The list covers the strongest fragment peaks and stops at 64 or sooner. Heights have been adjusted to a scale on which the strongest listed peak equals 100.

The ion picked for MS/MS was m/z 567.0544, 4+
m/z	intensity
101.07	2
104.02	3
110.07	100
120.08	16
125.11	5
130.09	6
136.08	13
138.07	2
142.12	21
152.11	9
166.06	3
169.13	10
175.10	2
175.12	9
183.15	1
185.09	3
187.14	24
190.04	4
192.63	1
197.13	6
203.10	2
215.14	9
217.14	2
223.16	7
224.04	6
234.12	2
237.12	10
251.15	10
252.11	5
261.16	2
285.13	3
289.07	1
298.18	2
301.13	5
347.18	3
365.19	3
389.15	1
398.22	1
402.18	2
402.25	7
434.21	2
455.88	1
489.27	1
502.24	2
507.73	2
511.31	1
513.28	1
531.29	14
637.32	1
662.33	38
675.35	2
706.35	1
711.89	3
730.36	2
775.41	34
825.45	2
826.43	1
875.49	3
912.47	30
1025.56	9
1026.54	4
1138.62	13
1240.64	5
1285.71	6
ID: LTTYHNLHFLLHLMEQVR
Conf.: confident, 99%
PTMs: none | Elemental formula: C104H161N29O26S | Calculated mass: 2264.1888 Da | Intensity explained: 77% | Cleavages seen: 13 of 17 | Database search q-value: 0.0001 | Protein: Queuine tRNA-ribosyltransferase (tgt, O32053) | Protein positions: 335-352 | Precursor neutral mass: 2264.188 Da
Assigned peaks: 110.07 = imm. H | 662.33 = y5 | 775.41 = y6 | 912.47 = y7 | 187.14 = a2 | 120.08 = imm. F | 531.29 = y4 | 136.08 = imm. Y | 1138.62 = y9 | 251.15 = LH internal | 215.14 = b2 | 1025.56 = y8 | 175.12 = y1 | 402.25 = y3 | 223.16 = LH-28 internal | 1285.71 = y10 | 197.13 = b2-18 | 252.11 = HN internal | 1240.64 = b10 | 301.13 = YH internal | 185.09 = TT-18 internal | 365.19 = HNL internal | 285.13 = HF internal | 711.89 = y11^2+ | 730.36 = b6 | 101.07 = imm. Q | 825.45 = y13^2+ | 203.10 = TT internal | 298.18 = b3-18 | 261.16 = FL internal | 398.22 = LHF internal | 513.28 = y8^2+ | 511.31 = LHFL internal | 389.15 = MEQ internal

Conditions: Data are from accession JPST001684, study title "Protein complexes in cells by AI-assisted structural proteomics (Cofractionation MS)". Derived from Bacillus subtilis subsp. subtilis str. 168. Proteolysis: trypsin. Mass spectrometer: Q Exactive.